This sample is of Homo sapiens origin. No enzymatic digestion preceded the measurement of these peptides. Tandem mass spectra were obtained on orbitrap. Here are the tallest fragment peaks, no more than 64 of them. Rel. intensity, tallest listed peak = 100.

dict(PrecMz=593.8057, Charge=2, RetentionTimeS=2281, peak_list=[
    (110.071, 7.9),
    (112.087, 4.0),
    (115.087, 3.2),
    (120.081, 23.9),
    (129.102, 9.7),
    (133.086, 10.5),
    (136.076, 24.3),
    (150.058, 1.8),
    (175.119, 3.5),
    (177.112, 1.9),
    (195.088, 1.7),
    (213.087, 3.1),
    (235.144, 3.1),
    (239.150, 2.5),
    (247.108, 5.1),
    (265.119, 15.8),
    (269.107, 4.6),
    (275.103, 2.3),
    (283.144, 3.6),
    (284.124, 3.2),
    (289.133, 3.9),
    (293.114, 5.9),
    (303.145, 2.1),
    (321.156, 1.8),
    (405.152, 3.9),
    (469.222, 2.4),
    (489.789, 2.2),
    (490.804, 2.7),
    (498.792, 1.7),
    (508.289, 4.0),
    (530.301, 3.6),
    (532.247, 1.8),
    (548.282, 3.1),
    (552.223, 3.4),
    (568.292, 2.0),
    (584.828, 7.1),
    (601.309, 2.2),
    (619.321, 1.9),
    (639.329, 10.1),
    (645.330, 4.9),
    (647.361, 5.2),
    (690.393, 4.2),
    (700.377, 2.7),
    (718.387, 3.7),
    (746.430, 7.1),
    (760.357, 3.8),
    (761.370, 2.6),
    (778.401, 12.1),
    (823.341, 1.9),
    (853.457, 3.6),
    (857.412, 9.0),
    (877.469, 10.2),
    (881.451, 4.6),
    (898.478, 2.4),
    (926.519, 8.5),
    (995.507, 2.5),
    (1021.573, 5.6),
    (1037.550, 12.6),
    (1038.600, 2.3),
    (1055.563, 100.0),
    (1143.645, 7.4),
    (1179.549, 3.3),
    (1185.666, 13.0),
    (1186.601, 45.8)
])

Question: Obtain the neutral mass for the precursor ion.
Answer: 1185.597 Da = 2 × (m/z − 1.00728).

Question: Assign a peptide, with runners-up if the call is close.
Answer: EYVRAVYRM
Estimated probability: 99%
Alternative assignments: none close

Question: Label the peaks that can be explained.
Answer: precursor (1186.601), imm(Y) (136.076), a2 (265.119), b8 (1037.550), y6-NH3 (778.401), y7-NH3 (877.469), y5 (639.329), b2 (293.114), b7 (881.451), a6 (690.393), imm(R-NH3) (112.087), y2-NH3 (289.133), b6 (718.387), a7 (853.457), b4 (548.282), b6-H2O (700.377), y3 (469.222), b2-H2O (275.103), b5-H2O (601.309), y4 (568.292), b5 (619.321), y1 (150.058)

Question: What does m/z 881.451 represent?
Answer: The ion b7 accounts for m/z 881.451: the first 7 residues (EYVRAVY), charge 1+.

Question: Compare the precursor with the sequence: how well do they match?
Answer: Theoretical m/z 593.8055; mass error +0.3 ppm.

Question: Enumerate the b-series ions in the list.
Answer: b2, b4, b5, b6, b7 and b8.

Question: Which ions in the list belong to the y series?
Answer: y1, y3, y4 and y5.